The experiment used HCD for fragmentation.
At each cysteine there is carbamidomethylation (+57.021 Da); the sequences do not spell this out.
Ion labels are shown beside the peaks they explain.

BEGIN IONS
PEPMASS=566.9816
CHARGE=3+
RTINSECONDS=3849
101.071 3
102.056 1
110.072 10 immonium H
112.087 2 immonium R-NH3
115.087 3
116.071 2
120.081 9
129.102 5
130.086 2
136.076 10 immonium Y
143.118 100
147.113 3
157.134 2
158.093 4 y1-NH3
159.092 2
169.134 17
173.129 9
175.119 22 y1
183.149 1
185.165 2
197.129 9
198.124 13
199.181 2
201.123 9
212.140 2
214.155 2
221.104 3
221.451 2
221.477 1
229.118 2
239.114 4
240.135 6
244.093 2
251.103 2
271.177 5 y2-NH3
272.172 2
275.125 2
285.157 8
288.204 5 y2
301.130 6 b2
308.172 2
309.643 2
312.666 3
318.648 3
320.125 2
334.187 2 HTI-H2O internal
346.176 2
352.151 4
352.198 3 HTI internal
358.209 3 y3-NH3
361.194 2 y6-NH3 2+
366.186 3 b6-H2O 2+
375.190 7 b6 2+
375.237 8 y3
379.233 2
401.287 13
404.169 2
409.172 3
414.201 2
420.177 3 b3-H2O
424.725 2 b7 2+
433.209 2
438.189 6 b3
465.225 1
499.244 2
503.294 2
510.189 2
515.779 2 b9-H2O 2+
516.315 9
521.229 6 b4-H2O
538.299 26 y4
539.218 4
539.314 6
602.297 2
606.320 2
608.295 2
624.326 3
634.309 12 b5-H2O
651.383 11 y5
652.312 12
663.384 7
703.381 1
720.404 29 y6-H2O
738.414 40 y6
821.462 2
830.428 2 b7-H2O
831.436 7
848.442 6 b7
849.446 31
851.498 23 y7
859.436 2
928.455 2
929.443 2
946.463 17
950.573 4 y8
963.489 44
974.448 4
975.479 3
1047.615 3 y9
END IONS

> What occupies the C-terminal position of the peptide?
Arginine (R).

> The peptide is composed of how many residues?
Residue count: 14.

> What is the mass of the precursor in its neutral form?
First m/z − 1.00728, then × 3: 1697.923 Da.

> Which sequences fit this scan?
YHHTIPVISLYSLR
Match confidence: 99%

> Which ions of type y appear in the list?
y1, y2, y3, y4, y5, y6, y7, y8 and y9.

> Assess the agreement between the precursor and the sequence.
Computed m/z 566.9824, giving -1.4 ppm error.